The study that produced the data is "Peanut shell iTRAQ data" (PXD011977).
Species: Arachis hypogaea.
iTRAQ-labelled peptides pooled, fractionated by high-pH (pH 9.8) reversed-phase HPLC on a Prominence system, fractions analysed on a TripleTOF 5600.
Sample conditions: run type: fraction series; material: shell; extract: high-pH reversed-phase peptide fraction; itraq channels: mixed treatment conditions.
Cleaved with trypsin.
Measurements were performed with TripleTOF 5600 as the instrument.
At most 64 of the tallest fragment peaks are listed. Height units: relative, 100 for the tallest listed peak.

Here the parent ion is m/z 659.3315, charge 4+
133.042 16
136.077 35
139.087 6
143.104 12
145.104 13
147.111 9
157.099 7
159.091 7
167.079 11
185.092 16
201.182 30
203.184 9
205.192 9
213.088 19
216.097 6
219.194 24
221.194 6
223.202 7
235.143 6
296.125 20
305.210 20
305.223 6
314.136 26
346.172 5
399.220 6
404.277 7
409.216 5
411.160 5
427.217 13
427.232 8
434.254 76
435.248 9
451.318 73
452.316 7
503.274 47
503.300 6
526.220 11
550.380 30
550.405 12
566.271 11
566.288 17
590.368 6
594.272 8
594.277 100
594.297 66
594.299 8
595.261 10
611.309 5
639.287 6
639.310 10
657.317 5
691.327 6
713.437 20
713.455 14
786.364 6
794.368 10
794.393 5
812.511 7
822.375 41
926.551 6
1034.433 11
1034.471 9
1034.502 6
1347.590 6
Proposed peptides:
1. (+304.21)-EC(+57.02)PMPDPSELFTNVYVK(+304.21) 99%
Theoretical neutral mass: 2633.3331 Da
Mass error: -13.7 ppm
Share of listed intensity explained: 48%
Backbone bonds with an ion: 11 of 16
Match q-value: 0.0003
Order taken from the database: P5-D6, P7-E9, L10-T12
Assigned peaks:
mz,ion
133.042,imm(C(cam))
136.077,imm(Y)
167.079,internal PS-H2O
185.092,internal PS
216.097,internal TN
305.210,intact tag
427.217,internal PSEL
434.254,b1
451.318,y1
550.380,y2
566.288,a2
594.277,b2
691.327,b3
713.455,y3
812.511,y4
822.375,b4
926.551,y5
1034.471,b6
1347.590,b9